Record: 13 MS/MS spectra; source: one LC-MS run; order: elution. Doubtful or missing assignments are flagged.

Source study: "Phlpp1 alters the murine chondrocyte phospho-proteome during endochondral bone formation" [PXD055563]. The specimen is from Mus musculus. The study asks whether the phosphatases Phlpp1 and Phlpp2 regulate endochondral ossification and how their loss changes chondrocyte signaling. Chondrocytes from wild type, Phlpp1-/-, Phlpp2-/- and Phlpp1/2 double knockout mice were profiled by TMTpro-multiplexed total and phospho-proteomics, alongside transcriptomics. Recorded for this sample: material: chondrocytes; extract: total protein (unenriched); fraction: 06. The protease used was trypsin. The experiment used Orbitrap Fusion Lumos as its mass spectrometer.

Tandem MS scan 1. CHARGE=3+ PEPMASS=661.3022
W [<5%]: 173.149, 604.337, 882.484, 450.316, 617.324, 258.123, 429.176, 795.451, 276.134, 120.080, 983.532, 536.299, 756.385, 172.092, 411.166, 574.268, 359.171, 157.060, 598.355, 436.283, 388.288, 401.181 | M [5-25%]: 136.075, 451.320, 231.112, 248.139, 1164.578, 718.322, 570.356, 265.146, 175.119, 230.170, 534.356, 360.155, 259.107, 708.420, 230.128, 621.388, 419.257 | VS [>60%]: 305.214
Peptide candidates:
* [+304.2071]-GSSYGSGGGSYGSGGGGGGGR (confidence 85%)
Fragment ions:
y1	175.119
y8	574.268
y10	718.322
b3	536.299
b5	756.385
Y immonium	136.075
cleaved tag	305.214

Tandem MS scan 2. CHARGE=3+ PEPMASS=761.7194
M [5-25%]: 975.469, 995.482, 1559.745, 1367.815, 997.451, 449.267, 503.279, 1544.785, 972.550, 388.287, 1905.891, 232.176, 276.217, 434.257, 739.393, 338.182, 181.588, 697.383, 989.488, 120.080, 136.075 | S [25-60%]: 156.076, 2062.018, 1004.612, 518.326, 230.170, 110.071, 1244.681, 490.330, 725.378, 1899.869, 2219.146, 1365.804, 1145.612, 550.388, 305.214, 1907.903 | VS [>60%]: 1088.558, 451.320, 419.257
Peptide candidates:
* [+304.2071]-M[+15.9949]DATANDVPSPYEVK[+304.2071] with a sodium ion in place of a proton (+21.982 Da); the site is not settled (confidence 40%)
Fragment ions:
y1	451.320
y2	550.388
y7	1145.612
y8	1244.681
y11	1544.785
b2-CH4SO	503.279
b7-CH4SO	975.469
Y immonium	136.075
cleaved tag	305.214

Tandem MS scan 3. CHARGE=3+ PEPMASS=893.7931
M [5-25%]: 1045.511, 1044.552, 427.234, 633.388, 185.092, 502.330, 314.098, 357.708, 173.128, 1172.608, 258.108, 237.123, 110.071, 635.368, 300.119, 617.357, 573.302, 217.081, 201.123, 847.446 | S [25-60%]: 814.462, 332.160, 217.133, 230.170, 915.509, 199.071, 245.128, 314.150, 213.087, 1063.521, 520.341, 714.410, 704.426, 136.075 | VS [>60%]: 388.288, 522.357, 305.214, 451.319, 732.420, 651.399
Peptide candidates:
* DTDPDSK[+304.2071]PFSLQETYEAK[+304.2071] (confidence 99%)
Fragment ions:
y1	451.319
y2	522.357
y3	651.399
y4	814.462
y5	915.509
y6	1044.552
y7	1172.608
b2	217.081
b7	1063.521
y3-H2O	633.388
b2-H2O	199.071
b3-H2O	314.098
b7-H2O	1045.511
internal SL-CO	173.128
internal DP-CO	185.092
internal SL	201.123
internal DP	213.087
internal PF-CO	217.133
internal PF	245.128
internal QE	258.108
internal PDS	300.119
internal PFS-H2O	314.150
internal PFS	332.160
internal SK[+304.2071]-H2O	502.330
internal SK[+304.2071]	520.341
internal PFSLQ	573.302
internal DSK[+304.2071]-H2O	617.357
internal DSK[+304.2071]	635.368
internal PDSK[+304.2071]	732.420
Y immonium	136.075
cleaved tag	305.214

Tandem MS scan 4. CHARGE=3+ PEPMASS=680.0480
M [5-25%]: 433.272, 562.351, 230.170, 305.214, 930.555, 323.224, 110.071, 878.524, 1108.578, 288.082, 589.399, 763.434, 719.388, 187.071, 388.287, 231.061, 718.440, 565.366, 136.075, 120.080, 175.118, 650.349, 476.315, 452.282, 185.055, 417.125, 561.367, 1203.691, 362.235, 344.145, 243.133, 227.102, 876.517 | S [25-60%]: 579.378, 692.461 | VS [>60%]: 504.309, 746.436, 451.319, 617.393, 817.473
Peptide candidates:
* [+304.2071]-GAAIEALN[+0.9840]DGELQK[+304.2071] (confidence 95%)
Fragment ions:
y1	451.319
y2	579.378
y3	692.461
y5	878.524
y7	1108.578
b1	362.235
b2	433.272
b3	504.309
b4	617.393
b5	746.436
b6	817.473
b7	930.555
y2-H2O	561.367
y2-NH3	562.351
a3	476.315
a4	589.399
a5	718.440
internal GE	187.071
internal N[+0.9840]D	231.061
internal IE	243.133
internal N[+0.9840]DG	288.082
internal LN[+0.9840]D	344.145
internal N[+0.9840]DGE	417.125
cleaved tag	305.214

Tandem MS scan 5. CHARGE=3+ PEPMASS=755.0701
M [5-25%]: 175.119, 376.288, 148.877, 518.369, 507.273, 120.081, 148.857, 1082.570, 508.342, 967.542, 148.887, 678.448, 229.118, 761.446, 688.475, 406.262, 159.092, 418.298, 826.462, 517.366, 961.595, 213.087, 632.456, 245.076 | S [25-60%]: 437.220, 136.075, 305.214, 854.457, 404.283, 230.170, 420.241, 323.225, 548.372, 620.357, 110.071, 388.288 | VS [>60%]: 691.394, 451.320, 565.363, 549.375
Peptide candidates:
* [+304.2071]-N[+0.9840]SIAYLDEETGSLNK[+304.2071] (confidence 99%)
Fragment ions:
y1	451.320
y2	565.363
y3	678.448
b1	420.241
b2	507.273
b3	620.357
b4	691.394
b5	854.457
b6	967.542
b7	1082.570
a5	826.462
internal LD	229.118
internal DE	245.076
Y immonium	136.075
cleaved tag	305.214

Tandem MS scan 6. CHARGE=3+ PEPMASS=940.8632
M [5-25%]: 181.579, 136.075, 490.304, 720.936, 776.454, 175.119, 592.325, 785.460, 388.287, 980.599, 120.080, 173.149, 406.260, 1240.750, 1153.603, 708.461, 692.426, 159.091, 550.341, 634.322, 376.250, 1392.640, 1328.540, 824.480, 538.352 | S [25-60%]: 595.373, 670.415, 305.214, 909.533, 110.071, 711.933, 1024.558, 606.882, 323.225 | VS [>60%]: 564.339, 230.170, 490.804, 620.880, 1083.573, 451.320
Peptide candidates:
* [+304.2071]-K[+304.2071]GADFLVTEVENGGSLGSK[+304.2071] (confidence 90%)
Fragment ions:
y1	451.320
y2	538.352
y3	595.373
y4	708.461
y7	909.533
b4	980.599
b4²⁺	490.804
b5²⁺	564.339
b6	1240.750
b6²⁺	620.880
b7²⁺	670.415
b8²⁺	720.936
b9²⁺	785.460
b8-H2O²⁺	711.933
b9-H2O²⁺	776.454
F immonium	120.080
cleaved tag	305.214

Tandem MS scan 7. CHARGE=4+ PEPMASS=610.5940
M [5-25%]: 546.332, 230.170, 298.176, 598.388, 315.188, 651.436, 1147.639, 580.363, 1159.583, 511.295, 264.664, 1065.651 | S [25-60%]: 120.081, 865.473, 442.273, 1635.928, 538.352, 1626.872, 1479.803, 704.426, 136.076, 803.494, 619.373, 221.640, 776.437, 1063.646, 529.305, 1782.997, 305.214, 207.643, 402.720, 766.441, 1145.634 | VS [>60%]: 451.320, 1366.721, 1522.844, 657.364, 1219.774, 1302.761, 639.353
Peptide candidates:
* [+304.2071]-HSQFIGYPITLYLEK[+304.2071] plus a sodium ion in place of a proton (+21.982 Da), site not determined (confidence 90%)
Fragment ions:
y1	451.320
y8	1302.761
y10	1522.844
y11	1635.928
y12	1782.997
b1	442.273
b1²⁺	221.640
b2	529.305
b3	657.364
b4²⁺	402.720
b2-H2O	511.295
b3-H2O	639.353
F immonium	120.081
Y immonium	136.076
cleaved tag	305.214

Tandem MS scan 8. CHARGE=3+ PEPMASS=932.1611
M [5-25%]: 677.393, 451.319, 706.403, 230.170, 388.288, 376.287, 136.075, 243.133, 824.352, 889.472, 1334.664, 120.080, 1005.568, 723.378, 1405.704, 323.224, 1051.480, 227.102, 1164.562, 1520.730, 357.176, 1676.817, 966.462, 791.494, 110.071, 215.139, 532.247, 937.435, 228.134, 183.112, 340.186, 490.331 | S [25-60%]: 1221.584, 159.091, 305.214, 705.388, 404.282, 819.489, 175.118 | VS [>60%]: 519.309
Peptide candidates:
* K[+304.2071]GSELWLGVDALGLNIYEQNDR (confidence 85%)
* [+304.2071]-KGSELWLGVDALGLNIYEQNDR (confidence 15%)
Fragment ions for the leading candidate:
y1	175.118
y4	532.247
y6	824.352
y7	937.435
y8	1051.480
y9	1164.562
y10	1221.584
y11	1334.664
y12	1405.704
y13	1520.730
y15	1676.817
b2	490.331
b4	706.403
b5	819.489
b6	1005.568
a5	791.494
internal DALG	357.176
Y immonium	136.075
W immonium	159.091
cleaved tag	305.214

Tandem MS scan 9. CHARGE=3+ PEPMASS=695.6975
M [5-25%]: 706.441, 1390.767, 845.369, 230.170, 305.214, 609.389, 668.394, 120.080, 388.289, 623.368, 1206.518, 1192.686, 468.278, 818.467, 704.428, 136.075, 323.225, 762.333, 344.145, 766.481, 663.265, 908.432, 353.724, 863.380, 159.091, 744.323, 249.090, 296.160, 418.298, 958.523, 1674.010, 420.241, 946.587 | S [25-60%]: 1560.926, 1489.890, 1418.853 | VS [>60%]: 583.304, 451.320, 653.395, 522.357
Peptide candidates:
* M[+15.9949]TLADDVTLDDLIMAK[+304.2071] (confidence 99%)
Fragment ions:
y1	451.320
y2	522.357
y3	653.395
y4	766.481
b2	249.090
b6	663.265
b7	762.333
b8	863.380
b11	1206.518
b7-H2O	744.323
b8-H2O	845.369
internal LDD	344.145
cleaved tag	305.214

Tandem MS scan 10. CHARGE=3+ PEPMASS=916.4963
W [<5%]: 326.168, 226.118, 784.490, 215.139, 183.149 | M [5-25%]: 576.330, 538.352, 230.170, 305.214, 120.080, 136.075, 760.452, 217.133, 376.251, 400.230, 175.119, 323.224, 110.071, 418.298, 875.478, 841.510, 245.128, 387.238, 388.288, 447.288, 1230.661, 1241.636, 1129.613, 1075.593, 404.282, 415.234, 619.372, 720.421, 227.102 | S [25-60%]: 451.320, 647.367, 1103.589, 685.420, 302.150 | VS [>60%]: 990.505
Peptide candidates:
* [+304.2071]-AAEAIDDIPFGITSNSGVFSK[+304.2071] (confidence 99%)
Fragment ions:
y1	451.320
y2	538.352
y3	685.420
y4	784.490
y5	841.510
y8	1129.613
y9	1230.661
b1	376.251
b2	447.288
b3	576.330
b4	647.367
b5	760.452
b6	875.478
b7	990.505
b8	1103.589
a4	619.372
a8	1075.593
internal IT	215.139
internal PF-CO	217.133
internal PF	245.128
internal PFG	302.150
internal IPFG	415.234
F immonium	120.080
cleaved tag	305.214

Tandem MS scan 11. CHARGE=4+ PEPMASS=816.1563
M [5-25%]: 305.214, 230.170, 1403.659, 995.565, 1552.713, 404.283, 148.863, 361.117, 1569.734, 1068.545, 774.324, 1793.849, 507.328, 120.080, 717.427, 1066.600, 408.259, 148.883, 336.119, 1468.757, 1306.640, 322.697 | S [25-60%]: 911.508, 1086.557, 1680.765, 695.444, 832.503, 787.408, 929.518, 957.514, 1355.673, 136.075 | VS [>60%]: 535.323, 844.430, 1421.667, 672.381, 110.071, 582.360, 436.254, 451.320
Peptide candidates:
* [+304.2071]-MVHN[+0.9840]GIEYGDMQLIC[+57.0215]EAYHLMK[+304.2071] (confidence 99%)
Fragment ions:
y1	451.320
y2	582.360
y3	695.444
y4	832.503
y5	995.565
y6	1066.600
y8	1355.673
y9	1468.757
b1	436.254
b2	535.323
b3	672.381
b4	787.408
b5	844.430
b6	957.514
b7	1086.557
b9	1306.640
b10	1421.667
b11	1552.713
b12	1680.765
b13	1793.849
b7-H2O	1068.545
b10-H2O	1403.659
a1	408.259
a2	507.328
a6	929.518
internal YGD	336.119
internal C[+57.0215]EA	361.117
H immonium	110.071
Y immonium	136.075
cleaved tag	305.214

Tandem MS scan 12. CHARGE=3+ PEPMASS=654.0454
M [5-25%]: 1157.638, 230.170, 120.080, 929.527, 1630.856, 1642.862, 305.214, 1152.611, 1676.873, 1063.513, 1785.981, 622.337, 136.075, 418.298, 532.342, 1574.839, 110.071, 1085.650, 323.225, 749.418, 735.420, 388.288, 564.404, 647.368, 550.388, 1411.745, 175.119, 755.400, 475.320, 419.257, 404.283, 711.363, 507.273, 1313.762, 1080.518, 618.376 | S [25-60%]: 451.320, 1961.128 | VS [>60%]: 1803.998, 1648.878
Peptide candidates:
* [+304.2071]-NLDLDSIIAEVK[+304.2071] plus a sodium ion in place of a proton (+21.982 Da), site not determined (confidence 90%)
Fragment ions:
y1	451.320
y2	550.388
y7	1085.650
y9	1313.762
b1	419.257
b2	532.342
b3	647.368
cleaved tag	305.214

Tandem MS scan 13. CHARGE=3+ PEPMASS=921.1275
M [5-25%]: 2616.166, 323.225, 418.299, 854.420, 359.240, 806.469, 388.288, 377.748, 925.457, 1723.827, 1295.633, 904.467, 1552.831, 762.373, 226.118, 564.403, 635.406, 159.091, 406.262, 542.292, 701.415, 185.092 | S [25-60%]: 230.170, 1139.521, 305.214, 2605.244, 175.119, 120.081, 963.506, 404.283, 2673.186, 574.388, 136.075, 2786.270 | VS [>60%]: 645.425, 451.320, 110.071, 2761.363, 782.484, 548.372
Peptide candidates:
* [+304.2071]-TAFDDAIAELDTLNEDSYK[+304.2071] + a sodium ion in place of a proton (+21.982 Da) (site open) (confidence 40%)
Fragment ions:
y1	451.320
y3	701.415
y8	1295.633
y10²⁺	762.373
y12	1723.827
b1	406.262
b5	854.420
b6	925.457
parent	2761.363
F immonium	120.081
Y immonium	136.075
cleaved tag	305.214